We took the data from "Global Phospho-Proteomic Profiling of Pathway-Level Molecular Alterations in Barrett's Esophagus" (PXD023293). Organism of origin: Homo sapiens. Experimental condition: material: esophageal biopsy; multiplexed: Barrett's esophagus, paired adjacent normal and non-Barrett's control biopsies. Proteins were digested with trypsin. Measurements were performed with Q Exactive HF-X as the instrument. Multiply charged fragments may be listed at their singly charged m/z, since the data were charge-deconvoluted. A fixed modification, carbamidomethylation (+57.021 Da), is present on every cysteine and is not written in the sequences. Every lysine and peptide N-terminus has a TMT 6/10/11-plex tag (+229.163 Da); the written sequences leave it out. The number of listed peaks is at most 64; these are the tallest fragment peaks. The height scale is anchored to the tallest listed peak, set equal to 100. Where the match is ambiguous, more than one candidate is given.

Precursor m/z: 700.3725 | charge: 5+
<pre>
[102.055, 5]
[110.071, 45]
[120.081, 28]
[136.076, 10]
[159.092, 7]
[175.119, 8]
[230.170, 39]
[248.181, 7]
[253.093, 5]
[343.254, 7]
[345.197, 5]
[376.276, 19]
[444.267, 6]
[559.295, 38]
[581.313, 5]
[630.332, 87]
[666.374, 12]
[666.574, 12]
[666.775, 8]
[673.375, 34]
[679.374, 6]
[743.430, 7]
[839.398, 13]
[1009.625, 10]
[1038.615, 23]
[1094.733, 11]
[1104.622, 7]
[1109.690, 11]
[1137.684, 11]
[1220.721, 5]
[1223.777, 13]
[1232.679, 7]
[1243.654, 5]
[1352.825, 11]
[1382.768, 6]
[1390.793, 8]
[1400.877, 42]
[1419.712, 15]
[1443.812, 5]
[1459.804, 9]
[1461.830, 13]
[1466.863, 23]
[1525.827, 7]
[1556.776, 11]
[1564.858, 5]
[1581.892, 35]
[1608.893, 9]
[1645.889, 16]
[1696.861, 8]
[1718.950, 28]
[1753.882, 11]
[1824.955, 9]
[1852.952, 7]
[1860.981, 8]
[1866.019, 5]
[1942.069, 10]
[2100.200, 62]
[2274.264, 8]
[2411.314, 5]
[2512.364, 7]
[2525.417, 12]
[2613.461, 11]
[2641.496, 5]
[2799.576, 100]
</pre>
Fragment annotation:
mz,ion
110.07,imm(H)
230.17,whole tag
120.08,imm(F)
1645.89,y11
839.40,b5
1753.88,b11
136.08,imm(Y)
1824.96,a12
1459.80,y10
175.12,y1
2274.26,y15
1696.86,b10
1852.95,b12
1232.68,y8
2512.36,y17
1104.62,y7
159.09,imm(W)
102.06,imm(E)
581.31,b3
2411.31,y16
ID: TSYEEFTHKDGVWNLQNEVTKER [0.99]
Calculated monoisotopic mass: 3496.8195 Da
Bonds covered: 12 of 22
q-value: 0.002